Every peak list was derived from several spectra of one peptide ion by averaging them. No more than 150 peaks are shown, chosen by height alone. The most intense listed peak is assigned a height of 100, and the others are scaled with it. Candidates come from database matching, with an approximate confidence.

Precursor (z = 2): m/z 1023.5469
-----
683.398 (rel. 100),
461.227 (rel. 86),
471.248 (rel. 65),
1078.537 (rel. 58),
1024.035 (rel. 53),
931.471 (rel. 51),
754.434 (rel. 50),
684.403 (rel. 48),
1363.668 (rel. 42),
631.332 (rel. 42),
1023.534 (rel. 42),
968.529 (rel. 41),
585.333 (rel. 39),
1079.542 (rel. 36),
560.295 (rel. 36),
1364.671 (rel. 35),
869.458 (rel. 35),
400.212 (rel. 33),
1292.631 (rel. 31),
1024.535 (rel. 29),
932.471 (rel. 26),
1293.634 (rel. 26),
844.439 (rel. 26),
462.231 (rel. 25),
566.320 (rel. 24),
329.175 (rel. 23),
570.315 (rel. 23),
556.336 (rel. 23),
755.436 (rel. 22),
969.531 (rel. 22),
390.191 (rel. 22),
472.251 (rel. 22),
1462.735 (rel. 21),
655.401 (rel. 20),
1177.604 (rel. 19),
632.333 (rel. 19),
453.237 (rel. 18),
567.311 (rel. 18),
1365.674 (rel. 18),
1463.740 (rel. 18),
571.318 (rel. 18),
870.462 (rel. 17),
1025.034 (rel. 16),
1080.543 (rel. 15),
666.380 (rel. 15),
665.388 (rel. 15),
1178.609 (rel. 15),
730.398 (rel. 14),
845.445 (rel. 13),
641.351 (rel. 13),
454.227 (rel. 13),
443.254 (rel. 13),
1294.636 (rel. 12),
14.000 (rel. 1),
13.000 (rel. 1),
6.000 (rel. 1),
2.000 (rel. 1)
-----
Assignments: 390.191 -> y3 +ENK; 461.227 -> y4 +A; 560.295 -> y5 +V; 631.332 -> y6 +A; 730.398 -> y7 +V; 844.439 -> y8 +N; 931.471 -> y9 +S; 1078.537 -> y10 +F; 1177.604 -> y11 +V; 1292.631 -> y12 +D; 1363.668 -> y13 +A; 1462.735 -> y14 +V; 329.175 -> b3 +SQI; 400.212 -> b4 +A; 471.248 -> b5 +A; 683.398 -> b7 +LV; 754.434 -> b8 +A; 869.458 -> b9 +D; 968.529 -> b10 +V; 453.237 -> b5-18; 454.227 -> b5-17; 566.320 -> b6-18; 567.311 -> b6-17; 665.388 -> b7-18; 443.254 -> a5; 655.401 -> a7; 1023.534 -> prec(2+); 462.231 -> y4 iso1; 472.251 -> b5 iso1; 632.333 -> y6 iso1; 684.403 -> b7 iso1; 755.436 -> b8 iso1; 845.445 -> y8 iso1; 870.462 -> b9 iso1; 932.471 -> y9 iso1; 969.531 -> b10 iso1; 1024.035 -> prec(2+) iso1; 1024.535 -> prec(2+) iso2; 1025.034 -> prec(2+) iso3; 1079.542 -> y10 iso1; 1080.543 -> y10 iso2; 1178.609 -> y11 iso1; 1293.634 -> y12 iso1; 1294.636 -> y12 iso2; 1364.671 -> y13 iso1; 1365.674 -> y13 iso2; 1463.740 -> y14 iso1
Candidate: SQIAALVADVFSNVAVAENK
Confidence in the match: 0.99
PTMs: none; Molecular formula: C90H148N24O30; Explained intensity: 92%; Residues whose order the peaks leave open: S1-I3, E18-K20

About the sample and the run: Material from Zea mays was analysed. Precursors were fragmented using CID.